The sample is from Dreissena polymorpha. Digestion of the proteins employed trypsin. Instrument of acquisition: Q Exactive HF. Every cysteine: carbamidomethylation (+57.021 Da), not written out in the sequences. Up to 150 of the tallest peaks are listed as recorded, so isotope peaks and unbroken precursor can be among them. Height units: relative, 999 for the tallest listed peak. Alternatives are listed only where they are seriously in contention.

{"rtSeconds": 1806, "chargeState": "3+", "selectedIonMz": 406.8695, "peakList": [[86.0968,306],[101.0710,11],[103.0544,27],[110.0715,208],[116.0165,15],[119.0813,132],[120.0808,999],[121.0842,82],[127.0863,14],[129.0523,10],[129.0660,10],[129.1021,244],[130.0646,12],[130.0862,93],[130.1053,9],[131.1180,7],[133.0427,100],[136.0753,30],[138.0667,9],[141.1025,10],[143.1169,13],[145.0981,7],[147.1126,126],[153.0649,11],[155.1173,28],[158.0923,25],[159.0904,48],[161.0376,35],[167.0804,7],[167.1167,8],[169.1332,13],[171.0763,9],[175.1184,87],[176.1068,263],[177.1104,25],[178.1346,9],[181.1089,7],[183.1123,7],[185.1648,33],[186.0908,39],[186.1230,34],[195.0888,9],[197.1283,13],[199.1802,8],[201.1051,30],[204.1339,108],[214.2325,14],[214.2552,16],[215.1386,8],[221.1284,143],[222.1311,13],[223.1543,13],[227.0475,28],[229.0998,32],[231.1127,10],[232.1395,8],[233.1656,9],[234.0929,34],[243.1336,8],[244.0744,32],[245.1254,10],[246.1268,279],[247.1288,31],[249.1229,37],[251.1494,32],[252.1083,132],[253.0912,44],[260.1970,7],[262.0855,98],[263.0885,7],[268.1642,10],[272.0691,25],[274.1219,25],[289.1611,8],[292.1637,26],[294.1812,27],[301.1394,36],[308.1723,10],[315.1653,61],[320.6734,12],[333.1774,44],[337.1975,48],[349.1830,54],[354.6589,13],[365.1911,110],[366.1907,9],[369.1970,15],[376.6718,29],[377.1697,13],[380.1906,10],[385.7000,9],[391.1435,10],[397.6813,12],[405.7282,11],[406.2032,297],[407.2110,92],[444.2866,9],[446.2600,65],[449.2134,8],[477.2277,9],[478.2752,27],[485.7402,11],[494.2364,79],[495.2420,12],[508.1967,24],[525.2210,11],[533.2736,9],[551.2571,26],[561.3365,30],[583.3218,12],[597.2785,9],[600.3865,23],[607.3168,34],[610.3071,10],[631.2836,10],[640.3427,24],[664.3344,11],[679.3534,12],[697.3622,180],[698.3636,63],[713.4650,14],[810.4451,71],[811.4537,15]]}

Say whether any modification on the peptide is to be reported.
No, there is none to report.

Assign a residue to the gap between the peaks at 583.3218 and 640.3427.
The interval measures 57.0209 and matches glycine (G), residue mass 57.0215.

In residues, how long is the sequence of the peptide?
Its length is 11 residues.

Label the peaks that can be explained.
147.1126 y1 +K
204.1339 y2 +G
333.1774 y3 +E
446.2600 y4 +I
583.3218 y5 +H
292.1637 y5^2
640.3427 y6 +G
320.6734 y6^2
697.3622 y7 +G
349.1830 y7^2
810.4451 y8 +I
485.7402 y9^2 +C
249.1229 b2 +FT
129.1021 y1-H2O
130.0862 y1-NH3
186.1230 y2-H2O
315.1653 y3-H2O
679.3534 y7-H2O
477.2277 y9-NH3^2
231.1127 b2-H2O
391.1435 b3-H2O
221.1284 a2
195.0888 GH internal
215.1386 IE-CO internal
223.1543 HI-CO internal
243.1336 IE internal
244.0744 TC-H2O internal
246.1268 CI-CO internal
251.1494 HI internal
252.1083 GGH internal
262.0855 TC internal
274.1219 CI internal
308.1723 GHI internal
365.1911 IGGH internal
380.1906 HIE internal
86.0968 Imm-L/I
110.0715 Imm-H
120.0808 Imm-F
133.0427 Imm-C(cam)
121.0842 Imm-F M+1
130.1053 y1-H2O M+1
222.1311 a2 M+1
247.1288 CI-CO internal M+1
263.0885 TC internal M+1
366.1907 IGGH internal M+1
698.3636 y7 M+1
811.4537 y8 M+1

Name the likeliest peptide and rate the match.
FTCIGGHIEGK
Match probability: 99%
Next best: none in contention

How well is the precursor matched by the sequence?
The deviation from the calculated m/z of 406.8694 is +0.3 ppm.

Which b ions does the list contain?
b2.

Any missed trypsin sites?
No, none.